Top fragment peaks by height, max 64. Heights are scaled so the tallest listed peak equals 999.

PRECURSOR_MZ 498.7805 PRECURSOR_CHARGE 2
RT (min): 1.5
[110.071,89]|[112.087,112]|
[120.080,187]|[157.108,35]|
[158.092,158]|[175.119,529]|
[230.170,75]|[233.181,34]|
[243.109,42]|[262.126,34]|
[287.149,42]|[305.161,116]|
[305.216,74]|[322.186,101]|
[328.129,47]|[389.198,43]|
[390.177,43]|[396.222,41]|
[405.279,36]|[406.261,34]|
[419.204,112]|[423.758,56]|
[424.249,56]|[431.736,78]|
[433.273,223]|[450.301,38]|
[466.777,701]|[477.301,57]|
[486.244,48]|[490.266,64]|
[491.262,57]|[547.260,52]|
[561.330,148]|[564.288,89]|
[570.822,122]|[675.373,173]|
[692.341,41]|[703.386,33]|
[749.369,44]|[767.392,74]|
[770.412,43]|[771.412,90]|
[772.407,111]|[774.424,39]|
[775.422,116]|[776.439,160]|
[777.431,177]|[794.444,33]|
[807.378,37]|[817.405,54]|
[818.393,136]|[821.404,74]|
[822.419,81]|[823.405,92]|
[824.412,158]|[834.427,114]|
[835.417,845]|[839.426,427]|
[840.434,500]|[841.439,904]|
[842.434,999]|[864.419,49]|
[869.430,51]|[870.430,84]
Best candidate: (+304.21)-GAGFANR
How sure: uncertain
Other candidates: (+304.21)-GAGAFNR - outside chance
The peaks leave doubt about the order of one residue pair.
Fragment ions for the leading candidate:
- y1, 175.119
- y5, 564.288
- b2, 433.273
- y1-H2O, 157.108
- y1-NH3, 158.092
- y5-NH3, 547.260
- a2, 405.279
- prec-NH3++, 490.266
- imm R-NH3, 112.087
- imm F, 120.080
- tag ion, 305.216

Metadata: The specimen is from Homo sapiens. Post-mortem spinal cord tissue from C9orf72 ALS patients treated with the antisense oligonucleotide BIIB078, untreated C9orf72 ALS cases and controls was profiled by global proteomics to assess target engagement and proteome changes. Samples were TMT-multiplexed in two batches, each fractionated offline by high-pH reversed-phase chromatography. Conditions of this sample: run type: fraction series; material: spinal cord tissue; extract: high-pH reversed-phase peptide fraction; fraction: 62. Enzymatic digestion was performed using trypsin. MS/MS on Orbitrap Astral, fragmentation by HCD.